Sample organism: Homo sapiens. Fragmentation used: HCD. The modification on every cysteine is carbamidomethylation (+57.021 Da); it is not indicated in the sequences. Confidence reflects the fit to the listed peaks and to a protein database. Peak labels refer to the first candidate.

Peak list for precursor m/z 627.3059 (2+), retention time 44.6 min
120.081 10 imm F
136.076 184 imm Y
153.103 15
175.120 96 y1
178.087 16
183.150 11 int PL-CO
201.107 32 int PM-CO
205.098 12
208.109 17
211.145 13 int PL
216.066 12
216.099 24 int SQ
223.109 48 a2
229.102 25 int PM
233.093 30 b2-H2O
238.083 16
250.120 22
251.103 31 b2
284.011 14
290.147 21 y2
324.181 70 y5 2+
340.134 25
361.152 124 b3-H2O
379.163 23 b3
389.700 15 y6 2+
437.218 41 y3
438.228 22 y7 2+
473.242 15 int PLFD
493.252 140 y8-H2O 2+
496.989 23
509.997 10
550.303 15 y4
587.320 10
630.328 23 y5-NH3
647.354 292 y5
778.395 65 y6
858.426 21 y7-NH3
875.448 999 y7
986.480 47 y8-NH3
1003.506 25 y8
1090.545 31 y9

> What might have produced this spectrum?
#1 YSQPMPLFDR 0.99

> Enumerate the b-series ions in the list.
b2 and b3.

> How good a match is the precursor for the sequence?
The error is +4.9 ppm, given a calculated m/z of 627.3028.

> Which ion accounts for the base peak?
The peak at m/z 875.448 comes from y7, that is, the last 7 residues (PMPLFDR), charge 1+.

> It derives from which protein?
Probable palmitoyltransferase ZDHHC11B (ZDHHC11B, P0C7U3), residues 106 to 115 (not unique: other genes encoding it, 1).